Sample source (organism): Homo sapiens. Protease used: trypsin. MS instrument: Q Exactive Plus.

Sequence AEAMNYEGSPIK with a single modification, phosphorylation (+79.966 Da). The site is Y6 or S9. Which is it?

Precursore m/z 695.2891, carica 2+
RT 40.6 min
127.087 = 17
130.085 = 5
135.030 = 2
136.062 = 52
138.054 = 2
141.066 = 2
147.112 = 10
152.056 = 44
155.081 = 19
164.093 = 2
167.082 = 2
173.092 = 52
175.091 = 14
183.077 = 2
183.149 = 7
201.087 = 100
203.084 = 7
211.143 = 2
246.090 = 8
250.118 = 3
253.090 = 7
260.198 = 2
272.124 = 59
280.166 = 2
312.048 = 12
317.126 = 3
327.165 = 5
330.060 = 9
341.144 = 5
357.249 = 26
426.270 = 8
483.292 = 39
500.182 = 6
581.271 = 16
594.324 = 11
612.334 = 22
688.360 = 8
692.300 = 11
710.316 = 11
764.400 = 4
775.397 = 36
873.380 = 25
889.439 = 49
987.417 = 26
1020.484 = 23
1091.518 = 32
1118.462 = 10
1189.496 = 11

The modified site is S9, giving AEAMNYEGS[Phospho]PIK. A modification at S9 accounts for y5 at 581.271 and y6 at 710.316, whereas one at Y6 does not.

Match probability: 99%
Explained peaks: 201.087 is b2, 272.124 is b3, 173.092 is a2, 889.439 is y8-H3PO4, 483.292 is y5-H3PO4, 775.397 is y7-H3PO4, 1091.518 is y10-H3PO4, 987.417 is y8, 357.249 is y3, 873.380 is y7, 1020.484 is y9-H3PO4, 612.334 is y6-H3PO4, 581.271 is y5, 175.091 is internal AM-CO, 710.316 is y6, 692.300 is y6-H2O, 1189.496 is y10, 147.112 is y1, 1118.462 is y9, 426.270 is y4-H3PO4, 246.090 is internal MN, 183.149 is internal PI-CO, 203.084 is internal AM, 500.182 is b5-NH3, 130.085 is y1-NH3, 317.126 is internal AMN, 211.143 is internal PI, 260.198 is y2, 183.077 is b2-H2O